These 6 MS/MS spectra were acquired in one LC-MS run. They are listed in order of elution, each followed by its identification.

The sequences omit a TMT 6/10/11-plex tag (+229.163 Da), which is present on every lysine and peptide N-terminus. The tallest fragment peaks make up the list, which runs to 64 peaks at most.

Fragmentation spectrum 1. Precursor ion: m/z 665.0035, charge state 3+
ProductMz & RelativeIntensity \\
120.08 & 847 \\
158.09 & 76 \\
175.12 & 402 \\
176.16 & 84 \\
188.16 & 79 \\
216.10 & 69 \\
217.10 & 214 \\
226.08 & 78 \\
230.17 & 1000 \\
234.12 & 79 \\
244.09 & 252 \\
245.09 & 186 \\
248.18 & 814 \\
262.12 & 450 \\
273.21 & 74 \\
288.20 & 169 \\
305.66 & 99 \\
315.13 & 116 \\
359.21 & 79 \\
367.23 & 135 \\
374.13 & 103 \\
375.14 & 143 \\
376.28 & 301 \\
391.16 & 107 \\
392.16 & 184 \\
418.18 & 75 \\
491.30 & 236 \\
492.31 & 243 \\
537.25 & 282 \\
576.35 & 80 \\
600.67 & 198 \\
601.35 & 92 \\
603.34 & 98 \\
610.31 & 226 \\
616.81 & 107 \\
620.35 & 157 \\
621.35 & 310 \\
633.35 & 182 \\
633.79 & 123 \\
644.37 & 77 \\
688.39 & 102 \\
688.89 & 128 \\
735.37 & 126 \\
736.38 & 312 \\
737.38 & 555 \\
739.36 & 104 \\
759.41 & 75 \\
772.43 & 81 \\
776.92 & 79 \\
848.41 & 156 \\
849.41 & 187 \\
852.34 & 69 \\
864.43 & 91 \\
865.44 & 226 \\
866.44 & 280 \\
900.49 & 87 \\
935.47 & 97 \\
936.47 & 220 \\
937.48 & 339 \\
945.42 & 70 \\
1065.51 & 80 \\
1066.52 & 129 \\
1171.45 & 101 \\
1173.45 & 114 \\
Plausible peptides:
  HQDEPEQQQQVEIR 90%
Mods: only the fixed ones
Theoretical neutral mass: 1991.9864 Da
Protein: TRPL translocation defect protein 14 (Ttd14, Q7K556)
Taxon: Drosophila melanogaster
Ion assignments:
| m/z | ion |
|---|---|
| 158.09 | y1-NH3 |
| 175.12 | y1 |
| 230.17 | tag ion |
| 288.20 | y2 |
| 305.66 | b3^2 |
| 367.23 | b1 |
| 610.31 | b3 |
| 644.37 | y5 |
| 739.36 | b4 |
| 772.43 | y6 |
| 900.49 | y7 |

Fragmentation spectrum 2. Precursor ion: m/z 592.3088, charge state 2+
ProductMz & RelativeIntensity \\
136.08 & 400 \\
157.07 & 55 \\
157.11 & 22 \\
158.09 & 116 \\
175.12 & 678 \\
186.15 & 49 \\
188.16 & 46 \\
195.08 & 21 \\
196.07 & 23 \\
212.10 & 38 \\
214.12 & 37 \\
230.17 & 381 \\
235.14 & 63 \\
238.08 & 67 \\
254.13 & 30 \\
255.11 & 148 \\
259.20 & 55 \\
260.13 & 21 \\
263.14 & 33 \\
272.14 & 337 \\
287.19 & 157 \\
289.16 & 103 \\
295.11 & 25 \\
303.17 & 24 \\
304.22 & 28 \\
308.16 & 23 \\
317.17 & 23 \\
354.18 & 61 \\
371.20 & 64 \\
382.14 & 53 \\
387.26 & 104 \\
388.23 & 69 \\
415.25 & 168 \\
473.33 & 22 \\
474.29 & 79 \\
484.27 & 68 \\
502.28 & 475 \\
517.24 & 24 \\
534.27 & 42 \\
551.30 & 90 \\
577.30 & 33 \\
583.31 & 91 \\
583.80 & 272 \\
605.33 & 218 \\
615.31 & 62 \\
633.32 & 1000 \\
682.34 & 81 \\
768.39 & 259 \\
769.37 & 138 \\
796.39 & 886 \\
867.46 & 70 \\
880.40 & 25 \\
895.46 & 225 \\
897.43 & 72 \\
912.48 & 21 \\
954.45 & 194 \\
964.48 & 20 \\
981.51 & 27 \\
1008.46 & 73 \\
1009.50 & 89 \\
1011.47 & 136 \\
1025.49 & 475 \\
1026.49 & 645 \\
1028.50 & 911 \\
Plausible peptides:
  GQSMYVNR 99%
Mods: only the fixed ones
Theoretical neutral mass: 1182.6018 Da
Ion assignments:
| m/z | ion |
|---|---|
| 136.08 | Y immonium |
| 157.11 | y1-H2O |
| 158.09 | y1-NH3 |
| 175.12 | y1 |
| 214.12 | internal-VN |
| 230.17 | tag ion |
| 235.14 | internal-YV-CO |
| 259.20 | a1 |
| 263.14 | internal-YV |
| 272.14 | y2-NH3 |
| 287.19 | b1 |
| 289.16 | y2 |
| 295.11 | internal-MY |
| 371.20 | y3-NH3 |
| 382.14 | internal-SMY |
| 387.26 | a2 |
| 388.23 | y3 |
| 415.25 | b2 |
| 474.29 | a3 |
| 484.27 | b3-H2O |
| 502.28 | b3 |
| 534.27 | y4-NH3 |
| 551.30 | y4 |
| 583.31 | parent-H2O^2 |
| 583.80 | parent-NH3^2 |
| 605.33 | a4 |
| 615.31 | b4-H2O |
| 633.32 | b4 |
| 682.34 | y5 |
| 768.39 | a5 |
| 769.37 | y6 |
| 796.39 | b5 |
| 867.46 | a6 |
| 880.40 | y7-NH3 |
| 895.46 | b6 |
| 897.43 | y7 |
| 981.51 | a7 |
| 1009.50 | b7 |

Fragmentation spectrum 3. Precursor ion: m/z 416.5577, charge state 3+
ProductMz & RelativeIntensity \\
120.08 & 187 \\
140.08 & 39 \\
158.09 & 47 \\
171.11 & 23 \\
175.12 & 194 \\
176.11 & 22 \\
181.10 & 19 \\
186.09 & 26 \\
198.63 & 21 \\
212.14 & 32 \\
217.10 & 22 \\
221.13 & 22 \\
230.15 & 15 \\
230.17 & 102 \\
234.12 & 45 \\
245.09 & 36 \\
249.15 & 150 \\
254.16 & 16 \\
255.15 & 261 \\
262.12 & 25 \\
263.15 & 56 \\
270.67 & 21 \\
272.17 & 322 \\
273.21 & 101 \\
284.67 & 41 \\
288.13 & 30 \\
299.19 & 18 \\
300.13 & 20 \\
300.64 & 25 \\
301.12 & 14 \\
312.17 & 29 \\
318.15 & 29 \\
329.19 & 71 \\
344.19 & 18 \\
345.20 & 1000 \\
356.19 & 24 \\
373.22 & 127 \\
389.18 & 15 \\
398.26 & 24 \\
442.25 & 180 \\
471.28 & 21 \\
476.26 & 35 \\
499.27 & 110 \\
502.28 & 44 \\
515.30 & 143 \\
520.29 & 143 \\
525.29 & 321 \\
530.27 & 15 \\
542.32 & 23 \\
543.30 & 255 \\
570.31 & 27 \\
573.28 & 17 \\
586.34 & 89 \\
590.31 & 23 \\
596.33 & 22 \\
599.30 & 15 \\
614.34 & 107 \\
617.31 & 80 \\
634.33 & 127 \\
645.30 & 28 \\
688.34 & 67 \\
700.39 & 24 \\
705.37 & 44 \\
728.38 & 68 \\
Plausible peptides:
  DPTANFTPR 99%
Mods: only the fixed ones
Theoretical neutral mass: 1246.6509 Da
Protein: Glycogen phosphorylase (Glyp, Q9XTL9)
Taxon: Drosophila melanogaster
Ion assignments:
| m/z | ion |
|---|---|
| 120.08 | F immonium |
| 158.09 | y1-NH3 |
| 175.12 | y1 |
| 186.09 | internal-AN |
| 230.17 | tag ion |
| 234.12 | internal-NF-CO |
| 254.16 | y2-H2O |
| 255.15 | y2-NH3 |
| 262.12 | internal-NF |
| 272.17 | y2 |
| 345.20 | b1 |
| 356.19 | y3-NH3 |
| 373.22 | y3 |
| 442.25 | b2 |
| 502.28 | y4-H2O |
| 515.30 | a3 |
| 520.29 | y4 |
| 525.29 | b3-H2O |
| 543.30 | b3 |
| 586.34 | a4 |
| 596.33 | b4-H2O |
| 614.34 | b4 |
| 617.31 | y5-NH3 |
| 634.33 | y5 |
| 688.34 | y6-NH3 |
| 700.39 | a5 |
| 705.37 | y6 |
| 728.38 | b5 |

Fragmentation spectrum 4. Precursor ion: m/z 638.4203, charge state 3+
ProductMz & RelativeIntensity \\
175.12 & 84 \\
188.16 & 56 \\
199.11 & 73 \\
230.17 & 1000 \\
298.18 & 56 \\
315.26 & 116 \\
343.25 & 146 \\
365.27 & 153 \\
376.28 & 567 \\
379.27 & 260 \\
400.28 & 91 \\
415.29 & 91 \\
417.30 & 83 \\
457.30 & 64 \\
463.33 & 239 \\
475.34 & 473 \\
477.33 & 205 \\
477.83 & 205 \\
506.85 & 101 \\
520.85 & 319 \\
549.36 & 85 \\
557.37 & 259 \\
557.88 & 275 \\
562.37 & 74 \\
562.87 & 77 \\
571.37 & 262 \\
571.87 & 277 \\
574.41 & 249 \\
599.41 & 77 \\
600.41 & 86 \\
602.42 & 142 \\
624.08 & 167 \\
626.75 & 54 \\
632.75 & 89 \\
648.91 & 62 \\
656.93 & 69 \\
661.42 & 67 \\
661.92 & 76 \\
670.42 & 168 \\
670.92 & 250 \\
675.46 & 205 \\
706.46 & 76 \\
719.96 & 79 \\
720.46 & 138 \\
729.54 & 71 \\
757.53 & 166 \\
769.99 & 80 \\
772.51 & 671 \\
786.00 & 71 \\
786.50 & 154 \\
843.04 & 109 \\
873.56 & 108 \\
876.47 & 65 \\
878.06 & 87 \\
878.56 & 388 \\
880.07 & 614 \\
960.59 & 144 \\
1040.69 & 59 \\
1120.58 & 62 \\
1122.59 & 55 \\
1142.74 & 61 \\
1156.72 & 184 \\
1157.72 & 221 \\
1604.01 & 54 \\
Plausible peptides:
  LGKPVSTPTVVK 99%
Mods: only the fixed ones
Theoretical neutral mass: 1912.2330 Da
Protein: Protein 4.1 homolog (cora, Q9V8R9)
Taxon: Drosophila melanogaster
Ion assignments:
| m/z | ion |
|---|---|
| 199.11 | internal-TP |
| 230.17 | tag ion |
| 298.18 | internal-PTV |
| 315.26 | a1 |
| 343.25 | b1 |
| 376.28 | y1 |
| 379.27 | b3^2 |
| 400.28 | b2 |
| 415.29 | internal-GK |
| 475.34 | y2 |
| 477.33 | b5^2 |
| 477.83 | b5^2 13C |
| 520.85 | b6^2 |
| 562.37 | b7-H2O^2 |
| 562.87 | b7-H2O^2 13C |
| 571.37 | b7^2 |
| 571.87 | b7^2 13C |
| 574.41 | y3 |
| 661.42 | b9-H2O^2 |
| 661.92 | b9-H2O^2 13C |
| 670.42 | b9^2 |
| 670.92 | b9^2 13C |
| 675.46 | y4 |
| 719.96 | b10^2 |
| 720.46 | b10^2 13C |
| 729.54 | a3 |
| 757.53 | b3 |
| 772.51 | y5 |
| 786.00 | y11^2 |
| 873.56 | y6 |
| 960.59 | y7 |
| 1040.69 | b6 |
| 1156.72 | y9 |
| 1157.72 | y9 13C |

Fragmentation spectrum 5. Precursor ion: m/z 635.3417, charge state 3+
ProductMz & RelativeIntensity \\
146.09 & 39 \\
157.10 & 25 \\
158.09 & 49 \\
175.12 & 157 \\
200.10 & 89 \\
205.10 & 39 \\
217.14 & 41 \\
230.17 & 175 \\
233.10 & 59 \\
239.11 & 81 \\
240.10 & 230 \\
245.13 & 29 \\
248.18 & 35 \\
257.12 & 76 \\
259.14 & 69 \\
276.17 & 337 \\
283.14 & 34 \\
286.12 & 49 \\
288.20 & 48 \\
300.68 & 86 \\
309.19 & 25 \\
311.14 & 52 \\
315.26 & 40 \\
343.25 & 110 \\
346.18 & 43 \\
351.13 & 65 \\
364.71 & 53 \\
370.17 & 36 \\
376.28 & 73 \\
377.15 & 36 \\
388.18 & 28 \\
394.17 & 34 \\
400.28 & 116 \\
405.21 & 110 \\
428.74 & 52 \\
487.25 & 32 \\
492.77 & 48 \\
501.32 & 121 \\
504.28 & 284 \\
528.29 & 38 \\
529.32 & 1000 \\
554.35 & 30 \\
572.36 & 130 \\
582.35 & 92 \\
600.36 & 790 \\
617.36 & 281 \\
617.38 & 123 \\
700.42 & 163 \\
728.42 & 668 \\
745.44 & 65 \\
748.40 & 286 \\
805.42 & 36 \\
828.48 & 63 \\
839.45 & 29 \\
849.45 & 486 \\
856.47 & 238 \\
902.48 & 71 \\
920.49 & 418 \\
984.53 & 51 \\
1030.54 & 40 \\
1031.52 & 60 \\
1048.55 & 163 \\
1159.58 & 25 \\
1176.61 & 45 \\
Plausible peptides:
  LGEAQQQATMIVETR 99%
Mods: only the fixed ones
Theoretical neutral mass: 1903.0036 Da
Protein: Titin (sls, Q9I7U4)
Taxon: Drosophila melanogaster
Ion assignments:
| m/z | ion |
|---|---|
| 158.09 | y1-NH3 |
| 175.12 | y1 |
| 200.10 | internal-AQ |
| 205.10 | internal-TM-CO |
| 217.14 | internal-MI-CO |
| 230.17 | tag ion |
| 233.10 | internal-TM |
| 245.13 | internal-MI |
| 257.12 | internal-QQ |
| 259.14 | y2-NH3 |
| 276.17 | y2 |
| 315.26 | a1 |
| 343.25 | b1 |
| 346.18 | internal-TMI |
| 388.18 | y3-NH3 |
| 400.28 | b2 |
| 405.21 | y3 |
| 487.25 | y4-NH3 |
| 501.32 | a3 |
| 504.28 | y4 |
| 529.32 | b3 |
| 572.36 | a4 |
| 582.35 | b4-H2O |
| 600.36 | b4 |
| 617.36 | y5 |
| 700.42 | a5 |
| 728.42 | b5 |
| 748.40 | y6 |
| 828.48 | a6 |
| 839.45 | b6-NH3 |
| 849.45 | y7 |
| 856.47 | b6 |
| 902.48 | y8-H2O |
| 920.49 | y8 |
| 984.53 | b7 |
| 1030.54 | y9-H2O |
| 1031.52 | y9-NH3 |
| 1048.55 | y9 |
| 1159.58 | y10-NH3 |
| 1176.61 | y10 |

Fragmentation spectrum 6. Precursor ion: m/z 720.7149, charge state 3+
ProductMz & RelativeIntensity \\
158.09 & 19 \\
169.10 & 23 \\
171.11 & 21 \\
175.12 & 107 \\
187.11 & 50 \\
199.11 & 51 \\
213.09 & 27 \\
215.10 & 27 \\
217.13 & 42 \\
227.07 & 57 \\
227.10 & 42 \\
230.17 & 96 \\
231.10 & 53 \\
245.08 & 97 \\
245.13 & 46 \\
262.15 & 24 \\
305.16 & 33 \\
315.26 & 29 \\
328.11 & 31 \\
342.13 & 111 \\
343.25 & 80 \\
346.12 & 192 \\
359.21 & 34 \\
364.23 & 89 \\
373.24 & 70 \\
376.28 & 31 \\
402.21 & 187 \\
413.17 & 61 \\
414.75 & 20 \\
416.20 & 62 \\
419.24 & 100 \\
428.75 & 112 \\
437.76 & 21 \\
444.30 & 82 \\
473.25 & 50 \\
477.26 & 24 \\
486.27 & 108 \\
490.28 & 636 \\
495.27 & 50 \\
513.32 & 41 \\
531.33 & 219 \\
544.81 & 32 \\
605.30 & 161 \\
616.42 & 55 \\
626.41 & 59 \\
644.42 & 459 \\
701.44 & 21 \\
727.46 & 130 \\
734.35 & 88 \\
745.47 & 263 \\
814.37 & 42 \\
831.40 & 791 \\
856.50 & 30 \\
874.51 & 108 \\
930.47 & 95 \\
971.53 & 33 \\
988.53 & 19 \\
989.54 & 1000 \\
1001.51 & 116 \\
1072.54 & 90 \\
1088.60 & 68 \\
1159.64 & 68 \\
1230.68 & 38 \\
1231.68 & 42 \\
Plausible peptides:
  LTSLTEDVAAVPEDAPFR 99%
Mods: only the fixed ones
Theoretical neutral mass: 2159.1313 Da
Protein: WD repeat-containing protein 37 (Wdr37, Q9VE73)
Taxon: Drosophila melanogaster
Ion assignments:
| m/z | ion |
|---|---|
| 158.09 | y1-NH3 |
| 169.10 | internal-AP |
| 171.11 | internal-VA |
| 175.12 | y1 |
| 187.11 | internal-DV-CO |
| 199.11 | internal-PE-CO |
| 213.09 | internal-TE-H2O |
| 215.10 | internal-DV |
| 217.13 | internal-PF-CO |
| 227.07 | internal-ED-H2O |
| 227.10 | internal-PE |
| 230.17 | tag ion |
| 231.10 | internal-TE |
| 245.08 | internal-ED |
| 245.13 | internal-PF |
| 305.16 | y2-NH3 |
| 315.26 | a1 |
| 328.11 | internal-TED-H2O |
| 342.13 | internal-PED |
| 343.25 | b1 |
| 346.12 | internal-TED |
| 402.21 | y3-NH3 |
| 413.17 | internal-PEDA |
| 416.20 | y7^2 |
| 419.24 | y3 |
| 444.30 | b2 |
| 473.25 | y4-NH3 |
| 490.28 | y4 |
| 513.32 | b3-H2O |
| 531.33 | b3 |
| 605.30 | y5 |
| 616.42 | a4 |
| 626.41 | b4-H2O |
| 644.42 | b4 |
| 727.46 | b5-H2O |
| 734.35 | y6 |
| 745.47 | b5 |
| 814.37 | y7-NH3 |
| 831.40 | y7 |
| 856.50 | b6-H2O |
| 874.51 | b6 |
| 930.47 | y8 |
| 971.53 | b7-H2O |
| 989.54 | b7 |
| 1001.51 | y9 |
| 1072.54 | y10 |
| 1088.60 | b8 |
| 1159.64 | b9 |
| 1230.68 | b10 |
| 1231.68 | b10 13C |

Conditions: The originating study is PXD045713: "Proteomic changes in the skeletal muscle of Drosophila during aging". Species sampled: Drosophila melanogaster. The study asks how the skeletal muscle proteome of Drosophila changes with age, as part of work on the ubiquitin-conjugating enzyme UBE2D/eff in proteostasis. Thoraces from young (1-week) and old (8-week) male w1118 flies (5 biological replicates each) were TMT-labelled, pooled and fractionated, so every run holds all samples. Experimental condition: run type: fraction series; strain: w1118; material: thorax (skeletal muscle), male; mixed conditions: age 1 week and 8 weeks; fraction: 15. enzyme=trypsin. Instrument: Orbitrap Fusion (fragmentation by HCD).